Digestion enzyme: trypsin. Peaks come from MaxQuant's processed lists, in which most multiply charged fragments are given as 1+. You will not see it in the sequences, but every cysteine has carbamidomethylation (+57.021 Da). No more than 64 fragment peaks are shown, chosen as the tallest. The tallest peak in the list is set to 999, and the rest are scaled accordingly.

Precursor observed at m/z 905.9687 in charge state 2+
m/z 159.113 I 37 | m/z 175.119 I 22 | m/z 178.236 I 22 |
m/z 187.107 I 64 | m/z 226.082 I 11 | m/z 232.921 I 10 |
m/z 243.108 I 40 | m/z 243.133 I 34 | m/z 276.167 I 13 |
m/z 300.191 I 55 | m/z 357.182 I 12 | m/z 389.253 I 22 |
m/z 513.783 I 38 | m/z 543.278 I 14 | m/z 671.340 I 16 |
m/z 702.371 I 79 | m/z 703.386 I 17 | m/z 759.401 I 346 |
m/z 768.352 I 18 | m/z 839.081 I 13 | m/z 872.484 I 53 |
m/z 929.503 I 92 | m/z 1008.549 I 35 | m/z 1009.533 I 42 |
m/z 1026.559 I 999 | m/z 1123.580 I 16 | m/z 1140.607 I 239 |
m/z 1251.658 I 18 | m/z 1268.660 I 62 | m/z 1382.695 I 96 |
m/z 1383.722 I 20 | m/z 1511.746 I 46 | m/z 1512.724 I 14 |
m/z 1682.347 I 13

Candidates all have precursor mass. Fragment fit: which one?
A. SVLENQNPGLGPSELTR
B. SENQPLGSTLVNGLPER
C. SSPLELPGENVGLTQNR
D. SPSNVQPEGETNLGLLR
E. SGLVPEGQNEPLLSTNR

Select A (SVLENQNPGLGPSELTR). In terms of matched b and y ions, the counts are 16 for A, 1 for B, 2 for C, 1 for D and 2 for E.

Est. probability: 0.99
Identified fragments:
| m/z | ion |
|---|---|
| 175.119 | y1+ |
| 276.167 | y2+ |
| 389.253 | y3+ |
| 759.401 | y7+ |
| 872.484 | y8+ |
| 929.503 | y9+ |
| 1026.559 | y10+ |
| 513.783 | y10++ |
| 1140.607 | y11+ |
| 1268.660 | y12+ |
| 1382.695 | y13+ |
| 1511.746 | y14+ |
| 187.107 | b2+ |
| 300.191 | b3+ |
| 543.278 | b5+ |
| 671.340 | b6+ |
| 1008.549 | y10-H2O+ |
| 1009.533 | y10-NH3+ |
| 1123.580 | y11-NH3+ |
| 768.352 | b7-NH3+ |
| 159.113 | a2+ |
| 243.108 | int(NQ) |
| 243.133 | int(LE) |